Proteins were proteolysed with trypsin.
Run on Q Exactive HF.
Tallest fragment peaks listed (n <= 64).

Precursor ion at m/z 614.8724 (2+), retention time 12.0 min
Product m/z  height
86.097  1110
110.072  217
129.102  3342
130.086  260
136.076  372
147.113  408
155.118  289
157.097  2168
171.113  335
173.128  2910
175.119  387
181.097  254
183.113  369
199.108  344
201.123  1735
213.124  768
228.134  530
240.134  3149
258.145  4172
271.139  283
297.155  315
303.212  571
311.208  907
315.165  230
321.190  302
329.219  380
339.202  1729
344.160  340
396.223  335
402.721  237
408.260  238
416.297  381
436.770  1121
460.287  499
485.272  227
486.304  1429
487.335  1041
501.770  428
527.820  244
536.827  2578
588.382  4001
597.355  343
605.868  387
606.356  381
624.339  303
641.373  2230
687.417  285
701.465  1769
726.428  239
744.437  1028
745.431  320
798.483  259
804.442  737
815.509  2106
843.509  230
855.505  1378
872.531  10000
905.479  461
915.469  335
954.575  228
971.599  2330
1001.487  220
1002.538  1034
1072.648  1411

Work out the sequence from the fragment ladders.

The precursor at m/z 614.8724, charge 2+, has a neutral mass of 1227.730 Da.

y series from the C-terminal end, starting value H2O + H+ (19.018):
y1 147.113: +128.095 = K
y2 303.212: +156.099 = R
y3 416.297: +113.085 = L/I
y4 487.335: +71.038 = A
y5 588.382: +101.047 = T
y6 701.465: +113.083 = L/I
y7 815.509: +114.044 = N
y8 872.531: +57.022 = G
y9 971.599: +99.068 = V
y10 1072.648: +101.049 = T
Step from the final y ion to the whole peptide (MH+): 156.09 = perhaps R, or G + V (order unknown)

b fragments, read from the N-terminus, starting with one proton (1.007):
b 157.097: +156.090 = perhaps R, or G + V (order unknown)
b 258.145: +101.048 = T

What the steps support is [gap 156.090]TVGNLTALRK; they leave the rest open. L = Leu or Ile.

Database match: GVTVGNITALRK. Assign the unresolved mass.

156.090 Da is GV, whose residues add up to 156.090.
The peptide's calculated mass is 1227.730 Da.

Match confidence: high
Peak assignments: [(147.113, "y1"), (303.212, "y2"), (416.297, "y3"), (487.335, "y4"), (588.382, "y5"), (701.465, "y6"), (815.509, "y7"), (408.260, "y7^2"), (872.531, "y8"), (436.770, "y8^2"), (971.599, "y9"), (486.304, "y9^2"), (1072.648, "y10"), (536.827, "y10^2"), (157.097, "b2"), (258.145, "b3"), (130.086, "y1-NH3"), (798.483, "y7-NH3"), (855.505, "y8-NH3"), (954.575, "y9-NH3"), (527.820, "y10-H2O^2"), (240.134, "b3-H2O"), (339.202, "b4-H2O"), (396.223, "b5-H2O"), (624.339, "b7-NH3"), (129.102, "a2"), (605.868, "p-H2O^2"), (606.356, "p-NH3^2"), (173.128, "int(VT-CO)"), (183.113, "int(VT-H2O)"), (201.123, "int(VT)"), (228.134, "int(NI)"), (271.139, "int(VGN)"), (86.097, "L/I immonium")]